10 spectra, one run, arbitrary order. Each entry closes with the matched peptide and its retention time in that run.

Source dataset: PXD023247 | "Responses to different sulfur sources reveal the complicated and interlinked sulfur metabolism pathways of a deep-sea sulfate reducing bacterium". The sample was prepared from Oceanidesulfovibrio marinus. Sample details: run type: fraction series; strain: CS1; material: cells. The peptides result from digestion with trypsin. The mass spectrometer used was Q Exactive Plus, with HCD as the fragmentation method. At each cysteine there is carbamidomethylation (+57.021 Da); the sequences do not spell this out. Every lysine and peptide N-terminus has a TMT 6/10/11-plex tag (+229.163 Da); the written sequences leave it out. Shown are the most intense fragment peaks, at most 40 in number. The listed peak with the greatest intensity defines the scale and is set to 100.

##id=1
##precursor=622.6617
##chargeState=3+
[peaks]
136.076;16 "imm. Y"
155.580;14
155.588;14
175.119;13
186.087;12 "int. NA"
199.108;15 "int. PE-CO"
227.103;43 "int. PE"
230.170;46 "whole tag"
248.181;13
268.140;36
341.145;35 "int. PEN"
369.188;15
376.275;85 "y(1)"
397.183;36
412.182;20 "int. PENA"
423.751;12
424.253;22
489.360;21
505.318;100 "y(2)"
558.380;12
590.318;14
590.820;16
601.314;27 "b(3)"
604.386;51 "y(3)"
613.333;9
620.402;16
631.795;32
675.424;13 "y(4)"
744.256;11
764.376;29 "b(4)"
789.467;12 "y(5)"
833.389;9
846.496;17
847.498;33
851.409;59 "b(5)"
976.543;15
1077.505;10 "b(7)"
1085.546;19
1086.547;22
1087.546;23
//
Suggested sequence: NQEYSPENAVEK
Reliability: 99%
RT (min): 22.6

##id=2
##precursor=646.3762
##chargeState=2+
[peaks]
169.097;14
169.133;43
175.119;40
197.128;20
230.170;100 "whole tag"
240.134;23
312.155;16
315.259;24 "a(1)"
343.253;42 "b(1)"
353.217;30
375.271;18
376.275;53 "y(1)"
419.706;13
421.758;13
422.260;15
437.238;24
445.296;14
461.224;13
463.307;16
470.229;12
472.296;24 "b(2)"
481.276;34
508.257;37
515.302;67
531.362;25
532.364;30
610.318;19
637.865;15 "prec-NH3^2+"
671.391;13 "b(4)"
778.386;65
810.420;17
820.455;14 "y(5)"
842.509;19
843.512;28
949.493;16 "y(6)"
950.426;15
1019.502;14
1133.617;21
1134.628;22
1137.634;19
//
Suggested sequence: LEAQMNK
Reliability: 99%
RT (min): 24.6

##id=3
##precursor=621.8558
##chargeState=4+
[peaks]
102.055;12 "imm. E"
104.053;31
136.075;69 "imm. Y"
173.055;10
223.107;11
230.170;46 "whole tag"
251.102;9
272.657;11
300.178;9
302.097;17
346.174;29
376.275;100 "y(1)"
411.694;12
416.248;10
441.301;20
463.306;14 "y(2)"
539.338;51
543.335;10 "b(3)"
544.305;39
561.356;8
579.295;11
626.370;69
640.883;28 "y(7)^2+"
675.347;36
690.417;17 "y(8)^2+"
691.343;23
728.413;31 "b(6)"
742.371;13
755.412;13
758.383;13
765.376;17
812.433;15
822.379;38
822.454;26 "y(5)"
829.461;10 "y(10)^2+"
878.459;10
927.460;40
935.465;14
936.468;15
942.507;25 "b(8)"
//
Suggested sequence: ALEAGGVDYVTKPFDSK
Reliability: 99%
RT (min): 41.3

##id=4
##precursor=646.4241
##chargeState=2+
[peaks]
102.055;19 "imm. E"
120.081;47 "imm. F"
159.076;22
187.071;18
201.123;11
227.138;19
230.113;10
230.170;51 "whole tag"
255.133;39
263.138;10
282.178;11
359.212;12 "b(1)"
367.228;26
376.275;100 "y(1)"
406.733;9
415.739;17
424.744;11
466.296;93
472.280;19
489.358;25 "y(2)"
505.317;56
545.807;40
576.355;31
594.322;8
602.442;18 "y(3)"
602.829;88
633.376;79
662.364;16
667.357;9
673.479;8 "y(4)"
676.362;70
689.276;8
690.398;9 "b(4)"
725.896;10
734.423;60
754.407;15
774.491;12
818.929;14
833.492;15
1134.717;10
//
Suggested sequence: EFLALLK
Reliability: 99%
RT (min): 54.5

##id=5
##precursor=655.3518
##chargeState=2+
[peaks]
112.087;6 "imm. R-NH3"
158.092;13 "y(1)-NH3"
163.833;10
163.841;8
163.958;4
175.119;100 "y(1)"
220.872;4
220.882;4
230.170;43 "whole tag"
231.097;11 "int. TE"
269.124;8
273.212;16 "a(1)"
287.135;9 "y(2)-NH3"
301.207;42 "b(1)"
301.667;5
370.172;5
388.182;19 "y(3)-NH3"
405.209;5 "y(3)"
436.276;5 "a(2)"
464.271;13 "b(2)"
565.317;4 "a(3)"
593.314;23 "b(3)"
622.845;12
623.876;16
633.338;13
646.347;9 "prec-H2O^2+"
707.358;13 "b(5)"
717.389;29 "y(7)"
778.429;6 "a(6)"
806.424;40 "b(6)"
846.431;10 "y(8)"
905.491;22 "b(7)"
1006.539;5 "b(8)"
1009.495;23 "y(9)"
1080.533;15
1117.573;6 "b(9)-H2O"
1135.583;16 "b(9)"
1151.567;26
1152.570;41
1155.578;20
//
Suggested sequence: AYEGGVVTER
Reliability: 99%
RT (min): 17.6

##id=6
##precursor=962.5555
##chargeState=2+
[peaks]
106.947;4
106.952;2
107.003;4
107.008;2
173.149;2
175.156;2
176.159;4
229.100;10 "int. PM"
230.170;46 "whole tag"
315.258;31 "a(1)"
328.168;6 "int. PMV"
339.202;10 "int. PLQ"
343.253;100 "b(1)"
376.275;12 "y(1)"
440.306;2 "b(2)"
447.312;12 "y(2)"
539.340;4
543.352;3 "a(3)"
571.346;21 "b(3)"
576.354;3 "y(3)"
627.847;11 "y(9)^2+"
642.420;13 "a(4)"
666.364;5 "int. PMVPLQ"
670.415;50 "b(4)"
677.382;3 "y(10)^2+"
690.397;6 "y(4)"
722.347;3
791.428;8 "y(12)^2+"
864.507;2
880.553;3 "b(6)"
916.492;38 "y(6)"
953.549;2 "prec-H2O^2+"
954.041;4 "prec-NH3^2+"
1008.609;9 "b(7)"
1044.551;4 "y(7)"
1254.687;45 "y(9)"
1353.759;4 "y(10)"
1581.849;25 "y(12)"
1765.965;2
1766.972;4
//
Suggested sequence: LPMVPLQPENEAK
Reliability: 99%
RT (min): 46.8

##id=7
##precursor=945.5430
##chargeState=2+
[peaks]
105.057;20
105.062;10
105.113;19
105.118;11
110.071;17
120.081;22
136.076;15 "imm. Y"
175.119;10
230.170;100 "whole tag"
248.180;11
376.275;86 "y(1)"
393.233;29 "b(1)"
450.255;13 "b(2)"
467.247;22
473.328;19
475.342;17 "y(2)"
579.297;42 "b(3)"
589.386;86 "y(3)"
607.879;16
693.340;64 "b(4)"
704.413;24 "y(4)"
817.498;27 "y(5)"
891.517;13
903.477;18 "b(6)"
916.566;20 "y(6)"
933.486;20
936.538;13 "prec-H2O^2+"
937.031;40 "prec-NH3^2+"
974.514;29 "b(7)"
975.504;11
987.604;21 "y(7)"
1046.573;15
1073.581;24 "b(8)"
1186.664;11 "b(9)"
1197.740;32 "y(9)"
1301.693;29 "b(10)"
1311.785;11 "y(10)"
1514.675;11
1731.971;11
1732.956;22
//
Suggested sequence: YGENPLAVIDNVK
Reliability: 99%
RT (min): 50.0

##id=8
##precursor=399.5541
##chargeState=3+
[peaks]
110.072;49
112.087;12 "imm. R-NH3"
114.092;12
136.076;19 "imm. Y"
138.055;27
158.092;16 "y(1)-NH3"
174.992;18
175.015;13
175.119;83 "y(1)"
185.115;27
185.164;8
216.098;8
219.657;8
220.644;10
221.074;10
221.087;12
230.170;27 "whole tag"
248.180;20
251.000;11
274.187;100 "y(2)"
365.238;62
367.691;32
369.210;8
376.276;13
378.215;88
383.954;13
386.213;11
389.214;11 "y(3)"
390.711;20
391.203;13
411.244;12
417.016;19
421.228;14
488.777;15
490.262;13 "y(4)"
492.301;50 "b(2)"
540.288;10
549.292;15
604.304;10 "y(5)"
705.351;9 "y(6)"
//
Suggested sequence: VYTNTDVR
Reliability: 99%
RT (min): 9.5

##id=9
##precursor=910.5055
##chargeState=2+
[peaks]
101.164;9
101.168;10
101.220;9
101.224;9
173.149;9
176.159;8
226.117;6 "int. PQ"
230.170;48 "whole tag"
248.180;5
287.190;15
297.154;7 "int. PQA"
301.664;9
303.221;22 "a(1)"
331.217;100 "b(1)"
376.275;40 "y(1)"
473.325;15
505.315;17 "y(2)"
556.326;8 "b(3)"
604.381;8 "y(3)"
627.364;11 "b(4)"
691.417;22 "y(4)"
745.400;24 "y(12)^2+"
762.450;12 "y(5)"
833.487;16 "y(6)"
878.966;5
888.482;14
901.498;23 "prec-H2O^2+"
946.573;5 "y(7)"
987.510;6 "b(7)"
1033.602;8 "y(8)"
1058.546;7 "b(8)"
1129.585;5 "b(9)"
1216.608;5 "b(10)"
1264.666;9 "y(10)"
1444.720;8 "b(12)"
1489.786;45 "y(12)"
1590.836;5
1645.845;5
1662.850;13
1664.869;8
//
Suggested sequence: TPQACSLAASVEK
Reliability: 99%
RT (min): 31.2

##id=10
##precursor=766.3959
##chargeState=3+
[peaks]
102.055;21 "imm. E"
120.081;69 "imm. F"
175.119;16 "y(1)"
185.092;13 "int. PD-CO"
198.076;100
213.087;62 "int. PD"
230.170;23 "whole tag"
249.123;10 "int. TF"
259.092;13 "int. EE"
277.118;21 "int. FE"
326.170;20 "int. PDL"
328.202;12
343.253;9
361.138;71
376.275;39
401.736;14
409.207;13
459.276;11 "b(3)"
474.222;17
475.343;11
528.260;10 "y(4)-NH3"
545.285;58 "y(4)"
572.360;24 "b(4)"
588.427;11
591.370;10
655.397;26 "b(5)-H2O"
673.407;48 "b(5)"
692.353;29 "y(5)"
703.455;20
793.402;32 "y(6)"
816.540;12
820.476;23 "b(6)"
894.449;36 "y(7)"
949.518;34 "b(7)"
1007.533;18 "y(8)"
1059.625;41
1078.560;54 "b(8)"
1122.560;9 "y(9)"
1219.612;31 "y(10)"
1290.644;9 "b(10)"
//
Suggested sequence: AGTLTFEEPDLTTFPCLR
Reliability: 99%
RT (min): 52.9